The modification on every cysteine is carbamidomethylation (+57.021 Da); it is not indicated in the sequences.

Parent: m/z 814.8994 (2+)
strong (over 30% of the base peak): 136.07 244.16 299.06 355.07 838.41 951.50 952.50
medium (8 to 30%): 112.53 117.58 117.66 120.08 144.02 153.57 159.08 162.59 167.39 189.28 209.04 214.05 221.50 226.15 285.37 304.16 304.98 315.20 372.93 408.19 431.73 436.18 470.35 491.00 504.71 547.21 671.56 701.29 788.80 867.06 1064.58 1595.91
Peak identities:
m/z 136.07: immonium Y
m/z 159.08: b2
m/z 226.15: y2-H2O
m/z 244.16: y2
m/z 315.20: y3
m/z 408.19: a5
m/z 436.18: b5
m/z 547.21: b6-H2O
m/z 838.41: y8
m/z 951.50: y9
m/z 1064.58: y10
Peptide: TGGGYELLGAMYTAPK
Confidence: 90%
Other contenders: -
Calculated mass: 1627.7916 Da
Precursor error: -4.5 ppm
Organism: Nitrospira moscoviensis
Observed mass: 1627.784 Da

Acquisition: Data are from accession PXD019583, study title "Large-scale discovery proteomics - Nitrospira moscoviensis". organism=Nitrospira moscoviensis. Proteins were proteolysed with trypsin. Instrument = Q Exactive.